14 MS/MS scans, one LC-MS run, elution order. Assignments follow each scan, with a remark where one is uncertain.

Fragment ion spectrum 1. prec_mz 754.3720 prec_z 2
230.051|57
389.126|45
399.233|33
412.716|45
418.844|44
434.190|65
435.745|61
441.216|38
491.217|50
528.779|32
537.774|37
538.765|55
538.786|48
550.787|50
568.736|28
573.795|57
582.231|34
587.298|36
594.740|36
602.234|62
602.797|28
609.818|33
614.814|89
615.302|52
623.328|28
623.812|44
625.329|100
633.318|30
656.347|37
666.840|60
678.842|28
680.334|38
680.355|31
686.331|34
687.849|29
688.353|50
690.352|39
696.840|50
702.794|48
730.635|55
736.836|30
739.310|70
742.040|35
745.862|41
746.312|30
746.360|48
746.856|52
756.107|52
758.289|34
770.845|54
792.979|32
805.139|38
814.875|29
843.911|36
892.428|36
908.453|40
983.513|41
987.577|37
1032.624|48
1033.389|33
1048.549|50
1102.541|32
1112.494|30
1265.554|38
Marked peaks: 434.19 y_5, 633.32 y_7 +KA, 399.23 b_3 +REL, 625.33 b_5 +PE, 537.77 b_9^2, 623.81 b_11^2 +AT, 687.85 b_13^2 +GA, 615.30 y_7-H2O, 602.80 y_12-H2O^2, 528.78 b_9-H2O^2, 614.81 b_11-H2O^2, 678.84 b_13-H2O^2, 745.86 precursor-NH3^2, 746.36 precursor-NH3^2 M+1, 746.86 precursor-NH3^2 M+2
Peptide matches:
1) RELPESYKAATGAD | 60%
2) LERSGRFGGNPGGFG | 15%
The evidence is split between these peptides.
Neutral mass: 1506.729 Da

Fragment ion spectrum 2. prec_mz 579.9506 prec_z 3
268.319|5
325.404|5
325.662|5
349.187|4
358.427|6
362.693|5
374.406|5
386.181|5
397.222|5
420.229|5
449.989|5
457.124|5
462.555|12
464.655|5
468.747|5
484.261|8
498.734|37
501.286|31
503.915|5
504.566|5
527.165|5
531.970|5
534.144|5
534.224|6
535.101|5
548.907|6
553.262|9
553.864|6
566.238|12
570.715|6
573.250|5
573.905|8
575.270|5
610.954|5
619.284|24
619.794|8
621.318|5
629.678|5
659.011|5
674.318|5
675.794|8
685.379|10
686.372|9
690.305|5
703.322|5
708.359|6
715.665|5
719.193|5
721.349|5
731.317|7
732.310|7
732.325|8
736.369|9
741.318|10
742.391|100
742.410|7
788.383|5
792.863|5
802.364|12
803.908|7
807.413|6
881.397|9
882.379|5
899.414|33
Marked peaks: 731.32 y_6, 802.36 y_7 +A, 899.41 y_8 +P, 498.73 y_9^2 +P, 619.28 y_12^2 +PSG, 501.29 b_4, 685.38 b_6 +PS, 742.39 b_7 +G, 420.23 b_8^2 +P, 468.75 b_9^2 +P, 881.40 y_8-H2O, 882.38 y_8-NH3, 674.32 y_13-H2O^2, 484.26 b_4-NH3, 362.69 b_7-H2O^2, 553.26 b_11-NH3^2
Peptide matches:
1) KMLQPSGPPADKPEEN | 90%
Protein's organism: Mus musculus; Neutral mass: 1736.830 Da

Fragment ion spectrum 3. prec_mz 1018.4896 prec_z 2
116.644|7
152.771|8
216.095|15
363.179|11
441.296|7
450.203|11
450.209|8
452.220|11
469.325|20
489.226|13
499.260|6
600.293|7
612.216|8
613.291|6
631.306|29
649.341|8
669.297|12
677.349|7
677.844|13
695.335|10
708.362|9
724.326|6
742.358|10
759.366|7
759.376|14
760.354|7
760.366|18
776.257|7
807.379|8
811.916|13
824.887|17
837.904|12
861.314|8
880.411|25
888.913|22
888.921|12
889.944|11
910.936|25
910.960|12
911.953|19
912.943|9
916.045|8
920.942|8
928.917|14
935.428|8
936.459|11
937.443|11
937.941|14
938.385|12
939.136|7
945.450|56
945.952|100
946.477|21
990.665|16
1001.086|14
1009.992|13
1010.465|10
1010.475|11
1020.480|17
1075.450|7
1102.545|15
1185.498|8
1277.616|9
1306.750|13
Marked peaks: 631.31 y_5, 759.37 y_6 +Q, 1102.55 y_9 +TEL, 910.94 y_15^2, 216.10 b_2 +SQ, 450.21 b_4 +PH, 677.35 b_6 +QV, 1277.62 b_11, 824.89 b_14^2 +QQD, 888.91 b_15^2 +Q, 945.45 b_16^2 +L, 613.29 y_5-H2O, 880.41 b_15-NH3^2, 936.46 b_16-H2O^2, 649.34 a_6, 1009.99 precursor-NH3^2, 363.18 internal QPH, 945.95 b_16^2 M+1
Peptide matches:
1) SQPHQVEQTELQQDQLQ | 99%
Protein's organism: Mus musculus; Neutral mass: 2034.965 Da

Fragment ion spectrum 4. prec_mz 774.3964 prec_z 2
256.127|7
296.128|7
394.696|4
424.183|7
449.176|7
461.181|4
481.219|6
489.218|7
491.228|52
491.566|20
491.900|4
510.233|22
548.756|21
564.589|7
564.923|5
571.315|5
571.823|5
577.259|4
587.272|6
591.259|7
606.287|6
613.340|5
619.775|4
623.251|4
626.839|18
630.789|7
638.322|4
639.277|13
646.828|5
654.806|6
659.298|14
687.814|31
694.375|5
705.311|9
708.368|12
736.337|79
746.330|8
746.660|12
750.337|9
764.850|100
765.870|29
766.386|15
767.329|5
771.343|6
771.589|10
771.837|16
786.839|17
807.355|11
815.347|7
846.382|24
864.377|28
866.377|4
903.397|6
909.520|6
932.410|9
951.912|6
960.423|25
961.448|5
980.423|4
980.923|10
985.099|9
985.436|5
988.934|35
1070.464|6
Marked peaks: 296.13 y_2 +YN, 424.18 y_3 +Q, 639.28 y_5 +TN, 646.83 y_11^2, 256.13 b_3 +SPA, 909.52 b_9, 626.84 b_12^2 +TNQ, 708.37 b_13^2 +Y, 638.32 y_11-NH3^2, 765.87 precursor-NH3^2
Peptide matches:
1) SPAPSTRVITNQYN | 90%
Protein's organism: Mus musculus; Neutral mass: 1546.778 Da

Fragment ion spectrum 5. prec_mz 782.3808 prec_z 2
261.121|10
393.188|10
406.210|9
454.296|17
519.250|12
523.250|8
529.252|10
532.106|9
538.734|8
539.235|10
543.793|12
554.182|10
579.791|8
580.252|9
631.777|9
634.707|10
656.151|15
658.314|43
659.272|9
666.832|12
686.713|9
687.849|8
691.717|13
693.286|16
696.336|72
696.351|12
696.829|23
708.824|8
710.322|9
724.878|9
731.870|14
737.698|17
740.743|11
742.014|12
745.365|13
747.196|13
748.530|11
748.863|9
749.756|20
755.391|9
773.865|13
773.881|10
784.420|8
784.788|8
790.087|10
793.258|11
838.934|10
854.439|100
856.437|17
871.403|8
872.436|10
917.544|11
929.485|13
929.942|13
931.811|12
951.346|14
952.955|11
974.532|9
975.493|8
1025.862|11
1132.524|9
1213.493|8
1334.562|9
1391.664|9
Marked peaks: 658.31 y_6, 854.44 y_8 +PV, 1391.66 y_12, 696.34 y_12^2, 710.32 b_6, 693.29 b_6-NH3, 773.87 precursor-NH3^2
Peptide matches:
1) ATPYNYPVPVRDDG | 60%
Neutral mass: 1562.747 Da

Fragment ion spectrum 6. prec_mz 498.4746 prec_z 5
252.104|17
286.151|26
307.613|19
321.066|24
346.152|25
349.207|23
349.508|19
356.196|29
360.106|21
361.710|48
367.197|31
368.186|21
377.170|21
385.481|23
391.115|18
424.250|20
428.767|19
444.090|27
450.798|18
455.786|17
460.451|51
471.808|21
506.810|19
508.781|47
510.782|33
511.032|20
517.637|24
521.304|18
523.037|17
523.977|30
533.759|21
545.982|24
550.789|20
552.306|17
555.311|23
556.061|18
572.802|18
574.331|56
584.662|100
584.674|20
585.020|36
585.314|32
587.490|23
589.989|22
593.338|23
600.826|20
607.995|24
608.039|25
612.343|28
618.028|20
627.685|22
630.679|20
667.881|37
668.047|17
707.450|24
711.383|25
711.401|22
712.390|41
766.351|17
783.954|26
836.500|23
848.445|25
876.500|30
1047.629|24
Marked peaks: 574.33 y_5, 711.38 y_6 +H, 356.20 y_6^2, 848.45 y_7 +H, 508.78 y_9^2 +PA, 600.83 y_11^2 +AL, 783.95 y_14^2 +PRL
Peptide matches:
1) EELPPATPSPRLALPAHHNATRL | 90%
Protein's organism: Mus musculus; Neutral mass: 2487.337 Da

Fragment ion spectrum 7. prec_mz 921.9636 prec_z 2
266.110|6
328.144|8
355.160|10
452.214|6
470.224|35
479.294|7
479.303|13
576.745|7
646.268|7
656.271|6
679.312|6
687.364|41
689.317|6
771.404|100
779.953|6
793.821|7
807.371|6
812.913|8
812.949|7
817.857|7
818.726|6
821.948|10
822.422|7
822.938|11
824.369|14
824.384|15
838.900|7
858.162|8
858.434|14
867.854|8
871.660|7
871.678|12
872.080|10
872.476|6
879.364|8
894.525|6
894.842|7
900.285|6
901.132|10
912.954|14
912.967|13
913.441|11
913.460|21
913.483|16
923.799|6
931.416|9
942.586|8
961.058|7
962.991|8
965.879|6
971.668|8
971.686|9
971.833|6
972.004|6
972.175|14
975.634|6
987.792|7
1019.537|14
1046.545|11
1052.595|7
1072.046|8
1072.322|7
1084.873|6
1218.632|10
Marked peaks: 479.29 y_4, 1019.54 y_9, 687.36 y_12^2 +PEQ, 771.40 y_14^2 +PA, 470.22 b_5, 824.38 b_8 +PEQ, 812.91 y_15-H2O^2, 452.21 b_5-H2O, 912.95 precursor-H2O^2, 913.46 precursor-NH3^2, 355.16 internal PEQ
Peptide matches:
1) AETPAPEQPVESQPLLH | 90%
Protein's organism: Mus musculus; Neutral mass: 1841.913 Da

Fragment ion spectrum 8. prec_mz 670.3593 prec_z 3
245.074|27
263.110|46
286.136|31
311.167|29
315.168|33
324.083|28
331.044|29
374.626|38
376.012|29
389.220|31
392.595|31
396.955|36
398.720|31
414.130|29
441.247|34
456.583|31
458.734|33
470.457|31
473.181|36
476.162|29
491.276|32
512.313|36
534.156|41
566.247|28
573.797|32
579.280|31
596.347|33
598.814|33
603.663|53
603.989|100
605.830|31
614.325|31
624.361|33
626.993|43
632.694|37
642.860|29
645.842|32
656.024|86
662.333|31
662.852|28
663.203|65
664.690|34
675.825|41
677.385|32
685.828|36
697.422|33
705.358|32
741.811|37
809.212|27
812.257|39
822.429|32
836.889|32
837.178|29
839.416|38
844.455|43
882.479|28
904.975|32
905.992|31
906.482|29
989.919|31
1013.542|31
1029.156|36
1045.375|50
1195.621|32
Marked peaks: 596.35 y_5, 882.48 y_8 +SQA, 491.28 y_9^2 +V, 904.98 y_16^2, 598.81 b_11-H2O^2, 662.85 b_12-H2O^2, 664.69 precursor-NH3^3
Peptide matches:
1) TVDEKILNDVSQAKAQHL | 60%
Neutral mass: 2008.056 Da

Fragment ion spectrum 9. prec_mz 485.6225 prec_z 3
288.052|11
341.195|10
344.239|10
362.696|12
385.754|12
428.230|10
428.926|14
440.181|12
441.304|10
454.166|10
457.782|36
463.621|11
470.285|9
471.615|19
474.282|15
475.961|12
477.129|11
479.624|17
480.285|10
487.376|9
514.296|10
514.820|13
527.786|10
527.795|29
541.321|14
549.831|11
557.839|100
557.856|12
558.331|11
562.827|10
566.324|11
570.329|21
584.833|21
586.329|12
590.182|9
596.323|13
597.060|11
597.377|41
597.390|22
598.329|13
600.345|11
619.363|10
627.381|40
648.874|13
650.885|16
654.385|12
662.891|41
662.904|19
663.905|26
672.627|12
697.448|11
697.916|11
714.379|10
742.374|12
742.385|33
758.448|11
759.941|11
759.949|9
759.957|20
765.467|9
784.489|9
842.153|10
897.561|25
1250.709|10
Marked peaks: 385.75 y_7^2, 457.78 y_9^2 +GS, 557.84 y_11^2 +SL, 341.20 b_3 +(+42.01)-AAR, 428.23 b_4 +S, 598.33 b_6 +LG, 742.39 b_8 +SG, 527.80 b_11^2 +VGR, 597.38 y_5-NH3, 627.38 y_12-NH3^2, 662.89 y_13-NH3^2, 362.70 b_8-H2O^2, 479.62 precursor-H2O^3
Peptide matches:
1) (+42.01)-AARSLGSGVGRLLR | 99%
Protein's organism: Mus musculus; Neutral mass: 1453.846 Da

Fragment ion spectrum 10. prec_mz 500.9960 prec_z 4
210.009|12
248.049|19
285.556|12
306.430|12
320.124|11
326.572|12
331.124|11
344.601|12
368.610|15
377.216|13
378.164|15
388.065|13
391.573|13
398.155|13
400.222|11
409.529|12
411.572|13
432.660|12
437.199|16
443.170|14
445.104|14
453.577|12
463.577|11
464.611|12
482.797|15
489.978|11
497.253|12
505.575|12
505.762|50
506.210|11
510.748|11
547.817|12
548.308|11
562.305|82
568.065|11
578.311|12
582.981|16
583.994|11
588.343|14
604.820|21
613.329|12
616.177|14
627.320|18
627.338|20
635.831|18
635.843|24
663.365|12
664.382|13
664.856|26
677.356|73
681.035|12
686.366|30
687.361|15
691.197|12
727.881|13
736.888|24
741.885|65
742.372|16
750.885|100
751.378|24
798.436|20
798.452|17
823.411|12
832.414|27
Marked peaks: 798.44 b_6, 505.76 b_8^2 +PD, 562.31 b_9^2 +I, 635.84 b_10^2 +F, 686.37 b_11^2 +T, 750.89 b_12^2 +E, 832.41 b_13^2 +Y, 320.12 y_3-H2O, 497.25 b_8-NH3^2, 627.32 b_10-NH3^2, 677.36 b_11-H2O^2, 741.89 b_12-H2O^2, 742.37 b_12-NH3^2, 823.41 b_13-H2O^2, 378.16 internal FTE
Peptide matches:
1) QFRKTHPDIFTEYFGD | 90%
Protein's organism: Mus musculus; Neutral mass: 1999.955 Da

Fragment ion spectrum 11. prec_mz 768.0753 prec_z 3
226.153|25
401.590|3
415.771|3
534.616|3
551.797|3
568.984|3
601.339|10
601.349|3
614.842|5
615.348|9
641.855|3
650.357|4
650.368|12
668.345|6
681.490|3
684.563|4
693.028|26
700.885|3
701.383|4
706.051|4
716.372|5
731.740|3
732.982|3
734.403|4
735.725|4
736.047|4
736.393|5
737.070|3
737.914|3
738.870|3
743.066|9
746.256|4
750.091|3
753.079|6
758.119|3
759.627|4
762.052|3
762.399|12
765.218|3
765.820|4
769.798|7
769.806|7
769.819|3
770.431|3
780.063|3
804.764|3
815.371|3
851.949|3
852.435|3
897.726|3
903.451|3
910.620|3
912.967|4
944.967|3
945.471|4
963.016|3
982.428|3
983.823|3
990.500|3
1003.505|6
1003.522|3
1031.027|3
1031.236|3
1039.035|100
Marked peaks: 601.34 y_6, 716.37 y_7 +D, 1003.51 y_9 +TW, 990.50 y_18^2, 1039.04 y_19^2 +P, 735.73 y_20^3 +K, 226.15 b_2 +PK, 614.84 b_11^2, 650.37 b_12^2 +A, 700.89 b_13^2 +T, 903.45 y_16-H2O^2, 641.86 b_12-NH3^2, 762.40 precursor-NH3^3, 701.38 b_13^2 M+1
Peptide matches:
1) PKPGVFNFVNKATWDARNALG | 90%
Protein's organism: Mus musculus; Neutral mass: 2301.204 Da

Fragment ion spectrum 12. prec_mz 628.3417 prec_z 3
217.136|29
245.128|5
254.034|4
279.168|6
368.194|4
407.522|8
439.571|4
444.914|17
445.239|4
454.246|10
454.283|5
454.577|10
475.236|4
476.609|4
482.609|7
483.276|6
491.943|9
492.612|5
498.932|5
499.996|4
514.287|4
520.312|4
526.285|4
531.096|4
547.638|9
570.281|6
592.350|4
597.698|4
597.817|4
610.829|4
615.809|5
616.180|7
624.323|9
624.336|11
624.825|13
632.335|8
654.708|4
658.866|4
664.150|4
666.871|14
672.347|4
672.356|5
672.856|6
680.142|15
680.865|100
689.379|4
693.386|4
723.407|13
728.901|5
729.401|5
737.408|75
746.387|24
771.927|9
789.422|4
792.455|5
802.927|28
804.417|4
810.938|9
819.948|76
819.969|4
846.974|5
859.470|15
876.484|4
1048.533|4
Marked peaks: 279.17 y_2 +LF, 520.31 y_4 +QL, 819.95 y_14^2, 876.48 y_15^2 +L, 245.13 b_2 +ML, 746.39 b_13^2, 802.93 b_14^2 +L, 859.47 b_15^2 +L, 810.94 y_14-H2O^2, 217.14 a_2
Peptide matches:
1) MLPLTEENKHVAQLLF | 90%
Protein's organism: Mus musculus; Neutral mass: 1882.003 Da

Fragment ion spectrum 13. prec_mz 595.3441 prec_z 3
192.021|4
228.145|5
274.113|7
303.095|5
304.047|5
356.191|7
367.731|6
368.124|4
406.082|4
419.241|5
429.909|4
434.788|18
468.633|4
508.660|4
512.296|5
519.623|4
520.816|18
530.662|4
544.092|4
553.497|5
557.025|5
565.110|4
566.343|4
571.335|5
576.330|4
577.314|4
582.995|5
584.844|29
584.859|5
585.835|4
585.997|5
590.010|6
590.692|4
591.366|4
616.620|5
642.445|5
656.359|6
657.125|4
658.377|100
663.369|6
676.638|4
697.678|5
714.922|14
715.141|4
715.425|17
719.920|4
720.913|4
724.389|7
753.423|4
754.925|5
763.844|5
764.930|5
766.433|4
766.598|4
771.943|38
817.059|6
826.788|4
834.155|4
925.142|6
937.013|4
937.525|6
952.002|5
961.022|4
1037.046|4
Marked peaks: 434.79 y_7^2, 520.82 y_9^2 +GD, 584.84 y_10^2 +Q, 658.38 y_11^2 +F, 714.92 y_12^2 +L, 771.94 y_13^2 +N, 356.19 b_4, 754.93 b_14^2, 512.30 y_4-NH3, 576.33 y_10-NH3^2, 715.43 y_12^2 M+1
Peptide matches:
1) AGLNLFQGDILLPRTR | 90%
Protein's organism: Mus musculus; Neutral mass: 1783.010 Da

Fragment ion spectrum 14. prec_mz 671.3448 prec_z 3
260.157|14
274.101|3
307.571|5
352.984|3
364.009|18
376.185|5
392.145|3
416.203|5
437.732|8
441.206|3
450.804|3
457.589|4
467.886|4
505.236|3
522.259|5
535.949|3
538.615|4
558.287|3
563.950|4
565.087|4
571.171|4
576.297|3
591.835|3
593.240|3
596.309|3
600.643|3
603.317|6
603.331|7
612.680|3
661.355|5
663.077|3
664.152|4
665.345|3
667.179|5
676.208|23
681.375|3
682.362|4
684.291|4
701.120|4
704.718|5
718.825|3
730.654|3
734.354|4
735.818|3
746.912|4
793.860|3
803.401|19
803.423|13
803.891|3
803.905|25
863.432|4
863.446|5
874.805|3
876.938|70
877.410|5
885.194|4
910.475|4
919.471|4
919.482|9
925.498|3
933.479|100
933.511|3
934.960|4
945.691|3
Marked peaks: 260.16 y_2 +LQ, 522.26 y_4 +DF, 863.45 y_7 +LVE, 603.33 b_5, 681.38 b_11^2, 803.40 b_13^2 +ED, 876.94 b_14^2 +F, 933.48 b_15^2 +L, 505.24 y_4-NH3, 558.29 y_9-H2O^2, 665.35 precursor-H2O^3, 376.19 internal DFL, 392.15 internal DEF, 803.91 b_13^2 M+1
Peptide matches:
1) LRFADEFNRLVEDFLQ | 90%
Protein's organism: Mus musculus; Neutral mass: 2011.013 Da

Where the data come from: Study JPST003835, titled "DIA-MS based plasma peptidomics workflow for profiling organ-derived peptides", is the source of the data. Species sampled: Mus musculus. The study builds a DIA-MS peptidomics workflow for mouse plasma, using organ-derived peptides to make empirical spectral libraries. Peptide extracts from plasma and eleven organs were acquired by DDA and DIA, used to build libraries, and then applied to plasma DIA data. Conditions of this sample: material: kidney; extract: endogenous peptide extract. The peptides went into the measurement without being digested by a protease. Spectra were acquired on timsTOF HT.